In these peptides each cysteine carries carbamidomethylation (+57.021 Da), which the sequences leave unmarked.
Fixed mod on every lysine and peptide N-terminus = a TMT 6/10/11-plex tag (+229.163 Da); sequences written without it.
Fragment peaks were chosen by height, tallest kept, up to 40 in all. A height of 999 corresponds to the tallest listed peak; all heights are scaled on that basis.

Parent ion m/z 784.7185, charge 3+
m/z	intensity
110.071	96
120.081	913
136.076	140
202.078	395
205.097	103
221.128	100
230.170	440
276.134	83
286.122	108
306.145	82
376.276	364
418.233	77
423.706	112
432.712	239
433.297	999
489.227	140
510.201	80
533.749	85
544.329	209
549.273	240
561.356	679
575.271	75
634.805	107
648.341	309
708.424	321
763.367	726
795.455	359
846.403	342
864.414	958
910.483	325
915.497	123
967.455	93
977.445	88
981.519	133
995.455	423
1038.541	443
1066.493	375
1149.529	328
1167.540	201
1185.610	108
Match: GMMVDTMATFGADSFQGK
Confidence in the match: very high
Modifications: only the fixed ones; Elemental formula: C96[13C]8H164N22[15N]2O31S3; Theoretical neutral mass: 2351.1366 Da; Error: -1.2 ppm; Matched intensity: 84%; Cleavages seen: 16 of 17; Observed mass: 2351.134 Da
Marked peaks: 376.276 = y1, 433.297 = y2, 561.356 = y3, 708.424 = y4, 795.455 = y5, 910.483 = y6, 981.519 = y7, 1038.541 = y8, 1185.610 = y9, 418.233 = b2, 549.273 = b3, 648.341 = b4, 763.367 = b5, 864.414 = b6, 995.455 = b7, 1066.493 = b8, 1167.540 = b9, 544.329 = y3-NH3, 846.403 = b6-H2O, 977.445 = b7-H2O, 1149.529 = b9-H2O, 967.455 = a7, 205.097 = int. FG, 276.134 = int. FQ, 306.145 = int. TFG, 120.081 = imm. F, 230.170 = tag ion

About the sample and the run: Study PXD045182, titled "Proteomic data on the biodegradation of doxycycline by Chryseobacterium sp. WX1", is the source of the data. The sample under study is from Chryseobacterium sp. P567. The sample: strain: WX1; material: cells; time: 24 h; medium: doxycycline degradation medium. Proteins were cut into peptides with trypsin. MS instrument: Orbitrap Exploris 480 | fragmentation: HCD.